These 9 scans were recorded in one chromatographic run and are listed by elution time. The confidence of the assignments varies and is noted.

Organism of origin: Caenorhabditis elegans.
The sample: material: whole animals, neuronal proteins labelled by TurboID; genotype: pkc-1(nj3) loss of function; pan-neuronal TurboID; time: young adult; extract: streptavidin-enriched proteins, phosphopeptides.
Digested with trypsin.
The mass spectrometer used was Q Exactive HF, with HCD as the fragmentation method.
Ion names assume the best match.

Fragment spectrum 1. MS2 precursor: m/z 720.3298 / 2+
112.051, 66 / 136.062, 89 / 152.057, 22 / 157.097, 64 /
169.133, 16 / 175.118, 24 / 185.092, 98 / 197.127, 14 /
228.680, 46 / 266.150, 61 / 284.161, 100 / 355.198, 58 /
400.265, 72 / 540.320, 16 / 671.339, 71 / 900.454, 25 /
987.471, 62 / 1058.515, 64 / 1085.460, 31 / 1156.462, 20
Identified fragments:
mz,ion
157.097,a2
169.133,internal-PV-CO
175.118,y1
185.092,b2
197.127,internal-PV
266.150,b3-H2O
284.161,b3
355.198,b4
400.265,y3
540.320,y5-H3PO4
671.339,parent-H3PO4^2
900.454,y9-H3PO4
987.471,y10-H3PO4
1058.515,y11-H3PO4
1085.460,y10
Candidates, best first:
* SPVASSSADAS[+79.9663]PKR (highly likely)
Chemical formula: C55H95N18O25P; Taxon: Caenorhabditis elegans

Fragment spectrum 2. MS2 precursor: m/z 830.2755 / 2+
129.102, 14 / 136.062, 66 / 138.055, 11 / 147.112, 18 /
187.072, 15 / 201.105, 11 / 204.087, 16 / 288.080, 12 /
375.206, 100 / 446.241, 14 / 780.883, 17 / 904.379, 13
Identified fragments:
mz,ion
129.102,y1-H2O
147.112,y1
187.072,b2
288.080,internal-DGD
375.206,y3
446.241,y4
904.379,y8
Candidates, best first:
* ADGDDS[+79.9663]DDDNNAPMK (highly likely)
Chemical formula: C59H91N18O34PS; Taxon: Caenorhabditis elegans

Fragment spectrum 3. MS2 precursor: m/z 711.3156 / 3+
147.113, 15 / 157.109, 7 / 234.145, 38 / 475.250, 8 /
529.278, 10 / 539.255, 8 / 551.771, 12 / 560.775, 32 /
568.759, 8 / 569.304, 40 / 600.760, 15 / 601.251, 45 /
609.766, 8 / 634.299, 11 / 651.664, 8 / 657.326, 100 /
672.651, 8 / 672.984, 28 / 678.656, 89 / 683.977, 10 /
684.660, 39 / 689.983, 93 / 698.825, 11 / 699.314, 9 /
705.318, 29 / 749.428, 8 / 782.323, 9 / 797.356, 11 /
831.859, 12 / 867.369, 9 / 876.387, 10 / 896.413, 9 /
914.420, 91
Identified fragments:
mz,ion
147.113,y1
234.145,y2
475.250,y5-CH4SO
539.255,y5
560.775,y10-H3PO4^2
569.304,b5
600.760,y10-H2O^2
601.251,y10-NH3^2
609.766,y10^2
634.299,b11-H3PO4^2
678.656,parent-H3PO4^3
689.983,parent-CH4SO^3
698.825,b12-H3PO4^2
705.318,parent-H2O^3
782.323,y13^2
797.356,b13^2
831.859,b14-H2O^2
867.369,b15-H2O^2
876.387,b15^2
896.413,b8-H2O
914.420,b8
Candidates, best first:
* RPTVDTEDQRS[+79.9663]EVSAM[+15.9949]SK (highly likely)
Chemical formula: C81H139N26O37PS; Taxon: Caenorhabditis elegans

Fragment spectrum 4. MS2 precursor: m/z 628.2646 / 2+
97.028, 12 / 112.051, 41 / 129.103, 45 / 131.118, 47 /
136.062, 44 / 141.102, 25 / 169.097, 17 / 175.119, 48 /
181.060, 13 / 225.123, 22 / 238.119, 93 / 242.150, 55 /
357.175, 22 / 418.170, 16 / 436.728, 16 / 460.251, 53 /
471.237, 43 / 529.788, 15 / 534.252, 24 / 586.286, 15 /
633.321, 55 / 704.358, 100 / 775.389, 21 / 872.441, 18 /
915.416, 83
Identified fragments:
mz,ion
175.119,y1
242.150,internal-AAV
436.728,y8^2
471.237,y9-H3PO4^2
534.252,y4
633.321,y5
704.358,y6
775.389,y7
872.441,y8
Candidates, best first:
* ESS[+79.9663]PAAVETER (highly likely)
* ES[+79.9663]SPAAVETER (less likely)
Chemical formula: C47H79N14O24P; Taxon: Caenorhabditis elegans

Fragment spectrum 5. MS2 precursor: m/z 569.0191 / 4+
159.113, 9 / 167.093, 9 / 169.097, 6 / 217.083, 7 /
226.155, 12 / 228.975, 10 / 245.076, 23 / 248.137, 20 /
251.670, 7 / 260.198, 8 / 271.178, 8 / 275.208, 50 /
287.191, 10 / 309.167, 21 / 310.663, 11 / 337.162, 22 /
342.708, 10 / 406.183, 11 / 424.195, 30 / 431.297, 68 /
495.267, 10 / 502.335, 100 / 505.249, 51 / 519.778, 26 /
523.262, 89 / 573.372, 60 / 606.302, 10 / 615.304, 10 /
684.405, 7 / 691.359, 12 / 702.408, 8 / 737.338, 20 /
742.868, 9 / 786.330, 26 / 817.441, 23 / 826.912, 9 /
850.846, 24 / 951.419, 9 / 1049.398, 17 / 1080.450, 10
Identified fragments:
mz,ion
169.097,internal-PA
217.083,internal-ED-CO
245.076,internal-ED
251.670,y5^2
275.208,y2
287.191,y6^2
309.167,a4
310.663,b7^2
337.162,b4
342.708,y7-H2O^2
406.183,b5-H2O
424.195,b5
431.297,y4
495.267,a6
502.335,y5
505.249,b6-H2O
523.262,b6
573.372,y6
615.304,b13-H3PO4^2
684.405,y7-H2O
691.359,b8
702.408,y7
737.338,b15-H3PO4^2
742.868,y14-H3PO4^2
786.330,b15^2
817.441,y8
826.912,y16-H3PO4^2
850.846,b16^2
Candidates, best first:
* AAGHSVPAPRDS[+79.9663]TEDEAAGVKK (about even)
* AAGHSVPAPRDST[+79.9663]EDEAAGVKK (less likely)
Taxon: Caenorhabditis elegans

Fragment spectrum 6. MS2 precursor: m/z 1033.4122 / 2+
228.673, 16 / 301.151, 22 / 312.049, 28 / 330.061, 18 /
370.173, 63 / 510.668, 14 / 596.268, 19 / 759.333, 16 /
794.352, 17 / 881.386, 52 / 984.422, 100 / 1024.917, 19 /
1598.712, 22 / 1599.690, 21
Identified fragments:
mz,ion
301.151,b3
370.173,b4-H3PO4
596.268,b6-H3PO4
759.333,b7-H3PO4
794.352,y7
881.386,y8
984.422,parent-H3PO4^2
1024.917,parent-NH3^2
1598.712,y14
Candidates, best first:
* KGDS[+79.9663]PEYNDVSSTSNEEK (highly likely)
Chemical formula: C80H125N22O40P; Taxon: Caenorhabditis elegans

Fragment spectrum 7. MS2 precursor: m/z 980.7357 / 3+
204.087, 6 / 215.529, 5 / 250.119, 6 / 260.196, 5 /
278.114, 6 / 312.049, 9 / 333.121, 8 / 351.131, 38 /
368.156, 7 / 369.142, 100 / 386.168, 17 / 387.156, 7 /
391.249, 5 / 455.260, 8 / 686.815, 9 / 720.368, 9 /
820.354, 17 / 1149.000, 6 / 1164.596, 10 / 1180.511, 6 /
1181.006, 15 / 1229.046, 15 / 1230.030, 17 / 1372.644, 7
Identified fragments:
mz,ion
260.196,y2
333.121,internal-AM[+15.9949]N
386.168,b4-H3PO4
686.815,y12^2
720.368,y6
1180.511,y21^2
1181.006,y21^2 iso1
1229.046,y22^2
1372.644,y12
Candidates, best first:
* TSQS[+79.9663]PPESNQETSDAHNQSDAM[+15.9949]NQLK (about even)
* TS[+79.9663]QSPPESNQETSDAHNQSDAM[+15.9949]NQLK (less likely)
* T[+79.9663]SQSPPESNQETSDAHNQSDAM[+15.9949]NQLK (less likely)

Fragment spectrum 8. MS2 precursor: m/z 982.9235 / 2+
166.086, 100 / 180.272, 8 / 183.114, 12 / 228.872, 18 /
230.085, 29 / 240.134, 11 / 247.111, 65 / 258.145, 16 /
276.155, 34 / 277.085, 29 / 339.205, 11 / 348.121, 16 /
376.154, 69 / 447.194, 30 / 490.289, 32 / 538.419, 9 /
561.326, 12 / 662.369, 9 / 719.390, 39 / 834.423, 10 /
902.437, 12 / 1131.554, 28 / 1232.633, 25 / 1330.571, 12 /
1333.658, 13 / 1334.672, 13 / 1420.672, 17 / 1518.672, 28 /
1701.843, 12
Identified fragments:
mz,ion
183.114,b2-CH4SO
247.111,b2
258.145,y2-H2O
276.155,y2
277.085,internal-M[+15.9949]E
348.121,internal-M[+15.9949]EA
376.154,b3
447.194,b4
490.289,y4
561.326,y5
662.369,y6
719.390,y7
834.423,y8
1131.554,y11-H3PO4
1330.571,y12
1333.658,y13-H3PO4
1334.672,y13-H3PO4 iso1
1420.672,y14-H3PO4
1518.672,y14
Candidates, best first:
* VM[+15.9949]EASTTDS[+79.9663]LDGTATIEK (highly likely)
* VM[+15.9949]EASTT[+79.9663]DSLDGTATIEK (less likely)
Chemical formula: C76H130N19O37PS; Taxon: Caenorhabditis elegans

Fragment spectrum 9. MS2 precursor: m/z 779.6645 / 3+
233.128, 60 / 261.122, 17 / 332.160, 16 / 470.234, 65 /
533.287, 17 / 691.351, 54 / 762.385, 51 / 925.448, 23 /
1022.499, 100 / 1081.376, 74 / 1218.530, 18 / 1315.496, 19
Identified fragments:
mz,ion
233.128,internal-PY-CO
261.122,internal-PY
332.160,internal-YAP
470.234,b4-H3PO4
533.287,y5
691.351,y7
762.385,y8
925.448,y9
1022.499,y10
1081.376,b9
Candidates, best first:
* RTET[+79.9663]PDDGEYAPYAGTGPGFR (more likely than not)
* RT[+79.9663]ETPDDGEYAPYAGTGPGFR (less likely)
Taxon: Caenorhabditis elegans